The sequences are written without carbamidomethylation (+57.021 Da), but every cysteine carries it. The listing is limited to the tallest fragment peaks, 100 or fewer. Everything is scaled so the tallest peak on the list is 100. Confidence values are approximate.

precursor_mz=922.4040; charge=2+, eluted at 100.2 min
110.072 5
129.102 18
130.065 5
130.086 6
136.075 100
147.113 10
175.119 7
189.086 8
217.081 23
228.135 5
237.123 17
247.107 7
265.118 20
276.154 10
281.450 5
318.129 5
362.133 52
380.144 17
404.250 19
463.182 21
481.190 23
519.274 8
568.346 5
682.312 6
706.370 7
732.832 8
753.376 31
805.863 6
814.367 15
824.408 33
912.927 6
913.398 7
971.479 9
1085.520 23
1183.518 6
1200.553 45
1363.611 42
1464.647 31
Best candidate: DTYTYDNFASFDKEK
Confidence in the match: 0.99
Modified residues: none; Theoretical neutral mass: 1842.7948 Da; Explained intensity: 92%; Bond coverage: 12 of 14; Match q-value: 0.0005; Observed mass: 1842.793 Da
Ions assigned: 136.075 -> imm Y | 362.133 -> b3-H2O | 1200.553 -> y10 | 1363.611 -> y11 | 824.408 -> y7 | 1464.647 -> y12 | 753.376 -> y6 | 1085.520 -> y9 | 481.190 -> b4 | 217.081 -> b2 | 463.182 -> b4-H2O | 265.118 -> int(TY) | 404.250 -> y3 | 129.102 -> y1-H2O | 237.123 -> int(TY-CO) | 380.144 -> b3 | 814.367 -> y13²⁺ | 276.154 -> y2 | 147.113 -> y1 | 971.479 -> y8 | 519.274 -> y4 | 732.832 -> y12²⁺ | 189.086 -> a2 | 913.398 -> p-H2O²⁺ | 247.107 -> int(TY-H2O) | 130.086 -> y1-NH3 | 1183.518 -> y10-NH3 | 682.312 -> y11²⁺

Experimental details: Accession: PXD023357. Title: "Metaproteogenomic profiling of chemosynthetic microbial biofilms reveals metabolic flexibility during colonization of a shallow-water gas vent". The protein sample was treated with trypsin for digestion.